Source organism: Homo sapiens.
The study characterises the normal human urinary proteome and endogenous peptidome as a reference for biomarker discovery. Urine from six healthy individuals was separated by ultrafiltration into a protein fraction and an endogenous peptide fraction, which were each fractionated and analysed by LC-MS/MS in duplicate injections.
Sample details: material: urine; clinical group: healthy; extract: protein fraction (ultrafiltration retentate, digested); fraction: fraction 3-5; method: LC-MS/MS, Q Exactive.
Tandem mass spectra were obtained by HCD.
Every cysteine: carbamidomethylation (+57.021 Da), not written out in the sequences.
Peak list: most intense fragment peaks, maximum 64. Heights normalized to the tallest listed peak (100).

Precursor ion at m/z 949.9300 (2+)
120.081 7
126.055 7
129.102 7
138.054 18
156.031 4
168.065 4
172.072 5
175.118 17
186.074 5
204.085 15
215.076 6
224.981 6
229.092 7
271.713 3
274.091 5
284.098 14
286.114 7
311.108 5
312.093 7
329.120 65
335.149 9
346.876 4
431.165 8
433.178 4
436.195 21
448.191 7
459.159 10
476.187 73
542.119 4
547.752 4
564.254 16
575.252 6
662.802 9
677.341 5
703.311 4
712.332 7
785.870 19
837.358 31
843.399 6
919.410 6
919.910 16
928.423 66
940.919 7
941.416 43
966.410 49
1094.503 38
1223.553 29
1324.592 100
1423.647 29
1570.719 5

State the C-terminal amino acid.
Residue: arginine (R).

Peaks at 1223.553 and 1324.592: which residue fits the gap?
The peaks are 101.039 apart, matching threonine (T) with residue mass 101.048.

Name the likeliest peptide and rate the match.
{"[Carbamyl]-GNNFVTEKECLQTCR": "99%"}

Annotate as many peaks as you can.
- 175.118: y1
- 335.149: y2
- 436.195: y3
- 564.254: y4
- 677.341: y5
- 837.358: y6
- 966.410: y7
- 1094.503: y8
- 547.752: y8^2+
- 1223.553: y9
- 1324.592: y10
- 662.802: y10^2+
- 1423.647: y11
- 712.332: y11^2+
- 1570.719: y12
- 785.870: y12^2+
- 215.076: b2
- 329.120: b3
- 476.187: b4
- 575.252: b5
- 311.108: b3-18
- 312.093: b3-17
- 459.159: b4-17
- 448.191: a4
- 940.919: precursor-18^2+
- 941.416: precursor-17^2+
- 229.092: int NN
- 120.081: imm F

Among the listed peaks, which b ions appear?
b2, b3, b4 and b5.

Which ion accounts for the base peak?
That's y10 at m/z 1324.592, in other words the last 10 residues (TEKECLQTCR), charge 1+.

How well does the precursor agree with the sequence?
Calc. m/z 949.9278, error +2.3 ppm.